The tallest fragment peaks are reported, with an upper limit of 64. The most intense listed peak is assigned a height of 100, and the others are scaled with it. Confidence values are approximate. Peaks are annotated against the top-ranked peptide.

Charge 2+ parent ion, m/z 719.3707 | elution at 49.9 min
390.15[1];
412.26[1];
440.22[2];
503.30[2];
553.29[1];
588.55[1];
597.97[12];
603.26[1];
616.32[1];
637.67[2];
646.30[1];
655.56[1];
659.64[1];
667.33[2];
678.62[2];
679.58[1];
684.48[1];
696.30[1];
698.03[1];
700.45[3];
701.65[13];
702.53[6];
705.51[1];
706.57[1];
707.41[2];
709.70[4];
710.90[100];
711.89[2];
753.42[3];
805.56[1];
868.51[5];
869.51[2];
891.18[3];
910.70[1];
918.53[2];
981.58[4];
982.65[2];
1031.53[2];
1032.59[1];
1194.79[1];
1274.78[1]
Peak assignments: 503.30 = y4, 597.97 = y11++, 753.42 = y6, 868.51 = y7, 869.51 = y7 M+1, 981.58 = y8, 982.65 = y8 M+1, 1031.53 = b10-NH3, 1032.59 = b10-NH3 M+1
Proposed peptide: QDGGVIDHILNEK
Probability correct: 0.99
Mods: none
Calculated monoisotopic mass: 1436.7260 Da
Share of listed intensity explained: 17%
Bond coverage: 5 of 12
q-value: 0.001
Observed mass: 1436.727 Da

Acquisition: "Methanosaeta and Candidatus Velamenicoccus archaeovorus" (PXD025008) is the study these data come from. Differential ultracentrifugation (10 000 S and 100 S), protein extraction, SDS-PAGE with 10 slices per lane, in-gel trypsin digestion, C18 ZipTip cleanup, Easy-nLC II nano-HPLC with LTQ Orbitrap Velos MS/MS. Sample conditions: run type: fraction series; organism: Methanosaeta and Candidatus Velamenicoccus archaeovorus (enrichment culture); material: cells; medium: methanogenic medium with limonene as carbon source; fraction: gel slice 10. Proteins were subjected to digestion with trypsin. Peptides were fragmented with CID and the spectra were recorded on LTQ Orbitrap Velos. Fragment m/z values are accurate only to about 0.5.